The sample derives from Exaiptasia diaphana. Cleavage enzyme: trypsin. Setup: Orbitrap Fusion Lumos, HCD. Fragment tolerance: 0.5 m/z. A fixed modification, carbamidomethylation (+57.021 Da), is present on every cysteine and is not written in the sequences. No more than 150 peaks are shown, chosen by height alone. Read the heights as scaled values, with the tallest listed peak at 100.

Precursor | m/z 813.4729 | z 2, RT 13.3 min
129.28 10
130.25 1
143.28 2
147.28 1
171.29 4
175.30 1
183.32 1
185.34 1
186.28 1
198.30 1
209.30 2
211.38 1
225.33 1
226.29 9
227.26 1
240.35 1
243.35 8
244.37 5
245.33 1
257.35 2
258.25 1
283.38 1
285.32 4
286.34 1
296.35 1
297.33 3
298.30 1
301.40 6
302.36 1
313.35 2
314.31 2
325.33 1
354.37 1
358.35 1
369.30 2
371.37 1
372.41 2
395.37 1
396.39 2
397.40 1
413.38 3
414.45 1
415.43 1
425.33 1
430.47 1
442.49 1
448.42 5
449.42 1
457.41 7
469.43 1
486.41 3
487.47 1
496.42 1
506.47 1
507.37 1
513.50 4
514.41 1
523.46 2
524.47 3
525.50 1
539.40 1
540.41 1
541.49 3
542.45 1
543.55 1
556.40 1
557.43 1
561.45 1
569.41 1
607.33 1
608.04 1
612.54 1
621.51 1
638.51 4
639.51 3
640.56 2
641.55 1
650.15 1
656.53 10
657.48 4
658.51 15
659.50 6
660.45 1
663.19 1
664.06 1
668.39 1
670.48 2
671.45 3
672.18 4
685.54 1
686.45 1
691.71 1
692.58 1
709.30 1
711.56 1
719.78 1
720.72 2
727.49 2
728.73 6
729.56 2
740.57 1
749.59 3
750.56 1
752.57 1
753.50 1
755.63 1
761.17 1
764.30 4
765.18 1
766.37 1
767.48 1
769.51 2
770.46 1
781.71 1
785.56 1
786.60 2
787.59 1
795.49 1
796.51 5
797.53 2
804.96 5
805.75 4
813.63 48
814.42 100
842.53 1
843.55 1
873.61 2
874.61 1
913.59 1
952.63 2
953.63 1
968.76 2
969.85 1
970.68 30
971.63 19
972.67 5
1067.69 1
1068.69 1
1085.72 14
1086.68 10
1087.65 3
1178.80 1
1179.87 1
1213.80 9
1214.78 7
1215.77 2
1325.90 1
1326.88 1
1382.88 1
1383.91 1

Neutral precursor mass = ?
The value is 1624.931 Da, the product of (m/z − 1.00728) and 2.

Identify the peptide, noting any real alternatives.
VANKKDPSKPLFGPK (99%)

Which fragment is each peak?
y1-H2O at 129.28; a2 at 143.28; y1 at 147.28; b2 at 171.29; y2-H2O at 226.29; a3 at 257.35; b3 at 285.32; y3 at 301.40; b4-H2O at 395.37; b4-NH3 at 396.39; b4-NH3 isotope at 397.40; b4 at 413.38; b4 isotope at 414.45; y4 at 448.42; y4 isotope at 449.42; a5 at 513.50; b5-H2O at 523.46; b5-NH3 at 524.47; b5-NH3 isotope at 525.50; b5 at 541.49; b5 isotope at 542.45; y5 at 561.45; b6-H2O at 638.51; b6 at 656.53; b6 isotope at 657.48; y6 at 658.51; y6 isotope at 659.50; y12++ at 671.45; y13++ at 728.73; b7 at 753.50; y14++ at 764.30; y7 at 786.60; y7 isotope at 787.59; y8 at 873.61; y8 isotope at 874.61; b9 at 968.76; b9 isotope at 969.85; y9 at 970.68; y9 isotope at 971.63; y10-H2O at 1067.69; y10-NH3 at 1068.69; y10 at 1085.72; y10 isotope at 1086.68; b11 at 1178.80; b11 isotope at 1179.87; y11 at 1213.80; y11 isotope at 1214.78; b12 at 1325.90; b12 isotope at 1326.88; b13 at 1382.88; b13 isotope at 1383.91

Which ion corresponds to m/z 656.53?
m/z 656.53 is due to b6, that is, the first 6 residues (VANKKD), charge 1+.

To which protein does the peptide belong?
Calponin-homology (CH) domain-containing protein (A0A913Y770), residues 138 to 152; it is shared, with other genes numbering 1.

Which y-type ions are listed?
y1, y3, y4, y5, y6, y7, y8, y9, y10, y11, y12, y13 and y14.

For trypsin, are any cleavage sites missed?
Uncut after K4 and K5; total 2.